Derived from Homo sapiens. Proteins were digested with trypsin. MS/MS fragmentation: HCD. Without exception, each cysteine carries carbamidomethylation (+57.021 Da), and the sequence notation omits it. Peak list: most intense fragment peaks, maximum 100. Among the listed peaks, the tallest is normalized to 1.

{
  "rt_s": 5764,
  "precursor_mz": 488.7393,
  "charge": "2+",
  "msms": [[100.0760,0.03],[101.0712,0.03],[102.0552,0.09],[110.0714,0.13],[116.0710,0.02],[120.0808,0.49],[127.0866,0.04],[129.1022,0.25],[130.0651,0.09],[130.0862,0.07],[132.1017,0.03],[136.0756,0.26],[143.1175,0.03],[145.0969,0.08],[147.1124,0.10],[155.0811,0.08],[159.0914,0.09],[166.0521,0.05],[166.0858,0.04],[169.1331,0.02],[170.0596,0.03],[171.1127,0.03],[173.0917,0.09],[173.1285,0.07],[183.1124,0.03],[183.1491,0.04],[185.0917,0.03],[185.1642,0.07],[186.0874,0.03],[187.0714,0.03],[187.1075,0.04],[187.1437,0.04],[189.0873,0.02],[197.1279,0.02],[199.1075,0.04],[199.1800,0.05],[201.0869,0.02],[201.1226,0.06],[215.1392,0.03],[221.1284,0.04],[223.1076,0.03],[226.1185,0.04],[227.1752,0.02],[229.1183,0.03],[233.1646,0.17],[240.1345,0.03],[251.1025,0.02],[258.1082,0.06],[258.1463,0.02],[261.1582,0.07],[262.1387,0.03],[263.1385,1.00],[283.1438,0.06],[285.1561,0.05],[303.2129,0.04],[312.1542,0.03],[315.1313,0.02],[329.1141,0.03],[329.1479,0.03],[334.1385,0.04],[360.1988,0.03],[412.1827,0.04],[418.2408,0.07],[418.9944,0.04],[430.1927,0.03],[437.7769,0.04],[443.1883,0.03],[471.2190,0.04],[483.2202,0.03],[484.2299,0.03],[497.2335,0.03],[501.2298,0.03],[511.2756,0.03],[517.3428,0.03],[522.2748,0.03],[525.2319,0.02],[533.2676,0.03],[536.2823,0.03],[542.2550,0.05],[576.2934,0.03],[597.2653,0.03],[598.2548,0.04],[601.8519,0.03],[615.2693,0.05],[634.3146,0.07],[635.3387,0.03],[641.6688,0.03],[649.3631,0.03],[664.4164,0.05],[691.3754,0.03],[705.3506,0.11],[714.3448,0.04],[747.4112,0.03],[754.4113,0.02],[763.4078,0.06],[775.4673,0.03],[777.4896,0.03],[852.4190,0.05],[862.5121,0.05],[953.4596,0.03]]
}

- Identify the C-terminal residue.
  The residue is phenylalanine (F).

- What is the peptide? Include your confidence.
  1. ATAGEANVPF: 0.99

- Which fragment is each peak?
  {"imm. E": 102.0552, "imm. F": 120.0808, "a2": 145.0969, "b2-H2O": 155.0811, "y1": 166.0858, "b2": 173.0917, "b3-H2O": 226.1185, "internal AGE": 258.1082, "y2": 263.1385, "internal ANV": 285.1561, "internal EAN": 315.1313, "b5-H2O": 412.1827, "b5": 430.1927, "b6-H2O": 483.2202, "b6": 501.2298, "b7-H2O": 597.2653, "b7": 615.2693, "b8": 714.3448}

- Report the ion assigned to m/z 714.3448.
  m/z 714.3448 corresponds to b8, i.e. the first 8 residues (ATAGEANV), charge 1+.

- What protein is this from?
  Mitochondrial inner membrane m-AAA protease component AFG3L2 (AFG3L2, Q9Y4W6), residues 360 to 369.